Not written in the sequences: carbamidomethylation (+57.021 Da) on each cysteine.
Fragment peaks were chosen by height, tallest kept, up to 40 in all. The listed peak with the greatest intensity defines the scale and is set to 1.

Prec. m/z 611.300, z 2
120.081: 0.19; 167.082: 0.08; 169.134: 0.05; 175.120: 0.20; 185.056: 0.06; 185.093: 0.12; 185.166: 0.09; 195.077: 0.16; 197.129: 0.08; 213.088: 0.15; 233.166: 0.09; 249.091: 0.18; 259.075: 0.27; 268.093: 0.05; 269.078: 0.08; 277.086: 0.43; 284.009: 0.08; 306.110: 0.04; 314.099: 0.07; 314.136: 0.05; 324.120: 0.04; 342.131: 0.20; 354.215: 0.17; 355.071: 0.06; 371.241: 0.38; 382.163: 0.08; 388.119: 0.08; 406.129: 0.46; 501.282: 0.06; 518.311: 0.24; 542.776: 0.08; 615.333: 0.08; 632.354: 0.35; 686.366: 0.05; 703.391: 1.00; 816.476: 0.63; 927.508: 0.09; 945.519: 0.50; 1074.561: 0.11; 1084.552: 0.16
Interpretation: M(ox)EEIANFPVR
How sure: secure
Mods: oxidation on M1; Calculated mass: 1220.5860 Da; Share of listed intensity explained: 81%; Backbone bonds with an ion: 8 of 9; Protein: Sulfotransferase 4A1 (SULT4A1, Q9BR01); Residues: 35-44; Organism: Homo sapiens; Neutral mass: 1220.585 Da; Stretches of unproven order: P8-V9
Peak assignments:
120.081: imm. F
169.134: internal PV-CO
175.120: y1
197.129: internal PV
213.088: b2-CH4SO
249.091: a2
259.075: b2-H2O
277.086: b2
342.131: b3-CH4SO
354.215: y3-NH3
371.241: y3
388.119: b3-H2O
406.129: b3
501.282: y4-NH3
518.311: y4
615.333: y5-NH3
632.354: y5
686.366: y6-NH3
703.391: y6
816.476: y7
927.508: y8-H2O
945.519: y8
1074.561: y9

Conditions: The material is from Homo sapiens. enzyme=trypsin. Fragmented by HCD.